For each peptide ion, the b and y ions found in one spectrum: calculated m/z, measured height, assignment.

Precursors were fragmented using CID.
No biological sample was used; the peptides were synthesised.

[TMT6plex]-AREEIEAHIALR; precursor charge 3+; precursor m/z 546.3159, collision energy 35
(175.119, 22) (y1), (229.158, 11) (b2²⁺),
(288.203, 16) (y2), (293.679, 16) (b3²⁺),
(301.207, 4) (b1), (305.195, 15) (y5²⁺),
(340.714, 16) (y6²⁺), (358.200, 62) (b4²⁺),
(359.240, 30) (y3), (405.235, 5) (y7²⁺),
(414.742, 20) (b5²⁺), (457.308, 4) (b2),
(461.777, 11) (y8²⁺), (472.324, 47) (y4),
(479.264, 98) (b6²⁺), (514.782, 32) (b7²⁺),
(526.298, 79) (y9²⁺), (583.312, 100) (b8²⁺),
(586.351, 2) (b3), (590.820, 3) (y10²⁺),
(609.383, 26) (y5), (639.854, 63) (b9²⁺),
(668.870, 8) (y11²⁺), (675.372, 87) (b10²⁺),
(680.420, 45) (y6), (715.394, 7) (b4),
(731.914, 34) (b11²⁺), (809.463, 14) (y7),
(828.478, 2) (b5), (922.547, 21) (y8),
(957.520, 8) (b6), (1028.557, 9) (b7),
(1051.589, 4) (y9), (1165.616, 1) (b8),
(1180.632, 2) (y10)

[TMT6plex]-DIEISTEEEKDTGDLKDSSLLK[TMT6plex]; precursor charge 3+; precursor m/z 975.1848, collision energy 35
(345.197, 28) (b1), (376.276, 54) (y1),
(388.758, 2) (y5²⁺), (446.271, 5) (y6²⁺),
(458.281, 16) (b2), (489.360, 28) (y2),
(510.319, 2) (y7²⁺), (566.861, 4) (y8²⁺),
(587.324, 55) (b3), (602.444, 16) (y3),
(624.374, 4) (y9²⁺), (652.885, 7) (y10²⁺),
(689.476, 18) (y4), (700.408, 40) (b4),
(702.359, 11) (b10²⁺), (703.409, 10) (y11²⁺),
(759.872, 18) (b11²⁺), (760.922, 12) (y12²⁺),
(776.508, 67) (y5), (787.440, 67) (b5),
(810.396, 16) (b12²⁺), (824.970, 94) (y13²⁺),
(838.907, 29) (b13²⁺), (888.488, 38) (b6),
(889.491, 22) (y14²⁺), (891.535, 39) (y6),
(896.420, 23) (b14²⁺), (952.962, 50) (b15²⁺),
(954.012, 100) (y15²⁺), (1017.530, 38) (b7),
(1018.533, 12) (y16²⁺), (1019.630, 7) (y7),
(1069.057, 15) (y17²⁺), (1074.523, 91) (b17²⁺),
(1112.573, 56) (y18²⁺), (1118.039, 16) (b18²⁺),
(1132.714, 10) (y8), (1146.573, 12) (b8),
(1161.555, 20) (b19²⁺), (1169.115, 38) (y19²⁺),
(1218.097, 27) (b20²⁺), (1233.637, 29) (y20²⁺),
(1247.741, 15) (y9), (1274.639, 37) (b21²⁺),
(1275.615, 11) (b9), (1290.179, 51) (y21²⁺),
(1304.762, 10) (y10), (1403.710, 5) (b10),
(1405.810, 5) (y11), (1518.737, 5) (b11),
(1520.837, 6) (y12), (1619.785, 5) (b12),
(1648.932, 2) (y13), (1676.806, 2) (b13),
(1777.974, 2) (y14), (1791.833, 23) (b14)

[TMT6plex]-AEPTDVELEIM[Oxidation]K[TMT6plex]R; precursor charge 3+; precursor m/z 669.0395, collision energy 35
(396.752, 25) (y4²⁺), (430.250, 50) (b2),
(517.815, 50) (y6²⁺), (631.871, 100) (y8²⁺),
(743.377, 75) (b5), (788.434, 75) (y11²⁺),
(916.000, 25) (b12²⁺), (971.488, 50) (b7)

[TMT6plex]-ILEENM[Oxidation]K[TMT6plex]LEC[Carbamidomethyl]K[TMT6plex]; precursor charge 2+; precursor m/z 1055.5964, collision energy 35
(343.254, 23) (b1), (376.276, 19) (y1),
(456.338, 33) (b2), (536.306, 100) (y2),
(568.349, 5) (y5²⁺), (585.381, 60) (b3),
(641.867, 4) (y6²⁺), (665.349, 45) (y3),
(666.883, 30) (b7²⁺), (698.888, 30) (y7²⁺),
(714.424, 59) (b4), (723.426, 6) (b8²⁺),
(763.410, 36) (y8²⁺), (778.433, 46) (y4),
(787.947, 25) (b9²⁺), (828.466, 55) (b5),
(867.962, 17) (b10²⁺), (884.473, 43) (y10²⁺),
(975.502, 12) (b6), (1135.691, 44) (y5),
(1282.726, 11) (y6), (1332.760, 58) (b7),
(1396.769, 32) (y7), (1445.844, 30) (b8),
(1525.812, 35) (y8), (1574.886, 64) (b9),
(1654.854, 27) (y9), (1734.917, 20) (b10),
(1767.938, 31) (y10)

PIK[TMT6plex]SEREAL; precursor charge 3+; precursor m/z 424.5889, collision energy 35
(132.102, 5) (y1), (203.139, 5) (y2),
(211.144, 16) (b2), (284.705, 50) (b3²⁺),
(328.221, 11) (b4²⁺), (392.742, 11) (b5²⁺),
(488.283, 9) (y4), (531.311, 100) (y7²⁺),
(535.314, 9) (b7²⁺), (570.832, 57) (b8²⁺),
(587.853, 48) (y8²⁺), (617.325, 5) (y5),
(655.434, 5) (b4), (704.357, 23) (y6)

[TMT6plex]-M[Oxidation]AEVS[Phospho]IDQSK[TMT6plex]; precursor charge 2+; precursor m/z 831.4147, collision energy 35
(376.276, 29) (y1), (377.206, 14) (b1),
(448.243, 6) (b2), (463.308, 14) (y2),
(493.741, 3) (y6²⁺), (543.276, 7) (y7²⁺),
(577.285, 35) (b3), (591.366, 100) (y3),
(607.797, 3) (y8²⁺), (676.354, 37) (b4),
(706.393, 37) (y4), (819.477, 27) (y5),
(843.352, 1) (b5), (956.436, 4) (b6),
(986.476, 18) (y6), (1071.463, 41) (b7),
(1085.544, 26) (y7), (1199.522, 5) (b8),
(1285.624, 18) (y9), (1286.554, 5) (b9)